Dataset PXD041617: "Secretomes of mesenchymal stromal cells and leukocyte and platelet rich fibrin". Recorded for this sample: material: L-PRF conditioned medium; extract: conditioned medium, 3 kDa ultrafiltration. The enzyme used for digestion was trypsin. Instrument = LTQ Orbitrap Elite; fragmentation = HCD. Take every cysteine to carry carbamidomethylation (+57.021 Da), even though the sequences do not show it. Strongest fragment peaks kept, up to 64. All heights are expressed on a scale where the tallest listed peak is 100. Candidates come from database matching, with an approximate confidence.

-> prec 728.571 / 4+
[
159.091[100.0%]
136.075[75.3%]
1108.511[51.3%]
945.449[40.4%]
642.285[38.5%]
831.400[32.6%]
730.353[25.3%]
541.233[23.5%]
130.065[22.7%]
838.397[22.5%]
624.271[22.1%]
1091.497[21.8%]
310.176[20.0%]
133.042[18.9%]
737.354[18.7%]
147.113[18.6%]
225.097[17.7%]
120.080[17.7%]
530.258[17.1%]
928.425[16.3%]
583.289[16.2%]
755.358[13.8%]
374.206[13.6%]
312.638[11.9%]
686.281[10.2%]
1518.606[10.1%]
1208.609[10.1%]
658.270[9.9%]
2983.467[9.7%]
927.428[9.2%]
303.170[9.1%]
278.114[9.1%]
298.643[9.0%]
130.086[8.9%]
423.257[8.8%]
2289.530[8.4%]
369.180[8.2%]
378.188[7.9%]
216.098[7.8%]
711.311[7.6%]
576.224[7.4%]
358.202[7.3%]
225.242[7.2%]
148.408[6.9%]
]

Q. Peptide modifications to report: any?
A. None.

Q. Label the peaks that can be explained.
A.
120.080 → immonium F
130.086 → y1-NH3+
133.042 → immonium C(cam)
136.075 → immonium Y
147.113 → y1+
159.091 → immonium W
216.098 → int(NT)
225.097 → b2+
278.114 → int(YN)
310.176 → y2+
312.638 → b6-H2O++
369.180 → b7-H2O++
378.188 → b7++
423.257 → y3+
541.233 → b5+
583.289 → y4+
624.271 → b6-H2O+
642.285 → b6+
658.270 → b12-NH3++
686.281 → b13-H2O++
730.353 → y5+
737.354 → b7-H2O+
755.358 → b7+
831.400 → y6+
838.397 → b8-H2O+
927.428 → y7-H2O+
928.425 → y7-NH3+
945.449 → y7+
1091.497 → y8-NH3+
1108.511 → y8+
1518.606 → b14+

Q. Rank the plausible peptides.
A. SHSTQTLTCNSDGEWVYNTFCIYK, probability 99%

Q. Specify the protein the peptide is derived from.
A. C4b-binding protein alpha chain (C4BPA, P04003), residues 88 to 111.

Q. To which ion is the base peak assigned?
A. At m/z 159.091: immonium W, corresponding to the immonium ion of tryptophan.

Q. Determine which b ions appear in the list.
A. b2, b5, b6, b7 and b14.